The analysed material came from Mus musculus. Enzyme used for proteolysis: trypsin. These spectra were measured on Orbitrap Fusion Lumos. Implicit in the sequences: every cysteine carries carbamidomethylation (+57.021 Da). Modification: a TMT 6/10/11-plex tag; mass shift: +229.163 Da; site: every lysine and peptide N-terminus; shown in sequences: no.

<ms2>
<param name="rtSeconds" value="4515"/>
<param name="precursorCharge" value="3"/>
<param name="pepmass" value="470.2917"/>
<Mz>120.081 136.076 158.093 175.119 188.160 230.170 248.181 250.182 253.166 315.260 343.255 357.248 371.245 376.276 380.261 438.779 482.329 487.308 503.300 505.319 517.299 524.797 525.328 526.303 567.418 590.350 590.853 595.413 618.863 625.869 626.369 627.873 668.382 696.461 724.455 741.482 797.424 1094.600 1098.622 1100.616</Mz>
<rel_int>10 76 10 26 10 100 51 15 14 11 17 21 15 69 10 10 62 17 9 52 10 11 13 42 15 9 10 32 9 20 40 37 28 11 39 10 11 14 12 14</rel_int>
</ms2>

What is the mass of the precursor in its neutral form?
1407.853 Da, the result of (m/z minus 1.00728) times 3.

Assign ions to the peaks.
m/z 230.170: tag ion
m/z 136.076: imm Y
m/z 376.276: y_1
m/z 482.329: b_2-NH3
m/z 505.319: y_2
m/z 724.455: b_4-NH3
m/z 595.413: b_3-NH3
m/z 668.382: y_3
m/z 343.255: b_1
m/z 487.308: y_2-H2O
m/z 250.182: b_2++
m/z 371.245: b_4++
m/z 253.166: y_2++
m/z 797.424: y_4
m/z 315.260: a_1
m/z 517.299: b_6++
m/z 741.482: b_4

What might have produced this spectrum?
* IRLEYEK - 0.99

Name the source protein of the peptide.
Myosin phosphatase Rho-interacting protein (Mprip, Q5SWZ5), residues 1697 to 1703.